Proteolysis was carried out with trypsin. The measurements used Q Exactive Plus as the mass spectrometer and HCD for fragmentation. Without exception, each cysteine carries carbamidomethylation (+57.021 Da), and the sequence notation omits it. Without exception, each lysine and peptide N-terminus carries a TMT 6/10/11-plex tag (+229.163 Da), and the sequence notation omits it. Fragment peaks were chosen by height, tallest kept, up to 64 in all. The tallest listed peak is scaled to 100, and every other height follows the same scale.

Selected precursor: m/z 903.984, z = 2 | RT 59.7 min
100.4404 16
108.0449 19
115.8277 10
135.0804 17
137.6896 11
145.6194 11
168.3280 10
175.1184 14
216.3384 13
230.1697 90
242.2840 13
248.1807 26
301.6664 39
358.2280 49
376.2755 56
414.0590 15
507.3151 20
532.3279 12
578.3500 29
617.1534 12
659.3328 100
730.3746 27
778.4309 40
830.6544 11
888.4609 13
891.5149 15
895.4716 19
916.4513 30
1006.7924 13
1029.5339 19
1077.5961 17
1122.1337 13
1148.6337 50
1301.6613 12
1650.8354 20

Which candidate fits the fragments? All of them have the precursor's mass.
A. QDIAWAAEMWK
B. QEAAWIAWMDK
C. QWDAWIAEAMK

The answer is C.

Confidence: 99%
Peaks accounted for: tag ion = 230.17 | b_1 = 358.23 | y_1 = 376.28 | y_2 = 507.32 | y_3 = 578.35 | b_3 = 659.33 | b_4 = 730.37 | y_5 = 778.43 | a_5 = 888.46 | y_6 = 891.51 | precursor-NH3²⁺ = 895.47 | b_5 = 916.45 | b_6 = 1029.53 | y_7 = 1077.60 | y_8 = 1148.63